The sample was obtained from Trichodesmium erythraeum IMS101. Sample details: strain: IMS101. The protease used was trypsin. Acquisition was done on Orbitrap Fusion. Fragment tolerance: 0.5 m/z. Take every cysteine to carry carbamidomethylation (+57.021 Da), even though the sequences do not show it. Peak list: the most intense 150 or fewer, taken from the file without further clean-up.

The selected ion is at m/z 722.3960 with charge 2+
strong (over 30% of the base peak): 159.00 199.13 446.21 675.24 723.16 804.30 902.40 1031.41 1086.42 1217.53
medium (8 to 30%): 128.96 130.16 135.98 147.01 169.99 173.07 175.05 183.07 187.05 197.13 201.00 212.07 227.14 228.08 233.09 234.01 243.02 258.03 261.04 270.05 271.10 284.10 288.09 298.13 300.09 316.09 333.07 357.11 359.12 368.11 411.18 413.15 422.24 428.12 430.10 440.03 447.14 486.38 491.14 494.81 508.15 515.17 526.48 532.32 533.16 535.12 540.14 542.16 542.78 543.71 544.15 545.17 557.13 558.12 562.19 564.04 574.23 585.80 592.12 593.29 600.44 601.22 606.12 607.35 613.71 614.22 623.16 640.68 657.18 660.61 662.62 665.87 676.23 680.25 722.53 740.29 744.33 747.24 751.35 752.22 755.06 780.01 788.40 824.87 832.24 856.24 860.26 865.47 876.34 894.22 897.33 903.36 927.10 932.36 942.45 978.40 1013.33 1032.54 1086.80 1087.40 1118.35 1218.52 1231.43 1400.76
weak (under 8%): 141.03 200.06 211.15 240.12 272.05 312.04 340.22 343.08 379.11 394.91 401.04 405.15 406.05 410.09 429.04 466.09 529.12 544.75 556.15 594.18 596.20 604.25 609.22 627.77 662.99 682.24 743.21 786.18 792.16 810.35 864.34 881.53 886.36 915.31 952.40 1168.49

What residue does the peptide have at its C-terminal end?
K, lysine.

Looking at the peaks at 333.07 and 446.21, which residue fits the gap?
For a gap of 113.14, the match is leucine or isoleucine (L/I), with residue mass 113.08.

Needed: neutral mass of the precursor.
A neutral mass of 1442.777 Da follows from (m/z − 1.00728) × 2.

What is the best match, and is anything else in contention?
LLWENLTQLGEK
Estimated confidence: high, 99%

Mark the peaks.
imm(W) 159.00 | y6 675.24 | a2 199.13 | y8 902.40 | y4 446.21 | y9 1031.41 | y10 1217.53 | y3 333.07 | y10 iso1 1218.52 | y9 iso1 1032.54 | b2 227.14 | y7 788.40 | b3 413.15 | y3-NH3 316.09 | y8 iso1 903.36 | y2-H2O 258.03 | y6 iso1 676.23 | b6-H2O 751.35 | y11^2+ 665.87 | y5 574.23 | y1 147.01 | y4-H2O 428.12 | y4 iso1 447.14 | b4 542.16 | b6-H2O iso1 752.22 | b10 1168.49 | y10^2+ 609.22 | y5-H2O 556.15

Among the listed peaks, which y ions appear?
y1, y3, y4, y5, y6, y7, y8, y9, y10 and y11.

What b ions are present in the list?
b2, b3, b4 and b10.

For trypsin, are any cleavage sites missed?
Count: 0.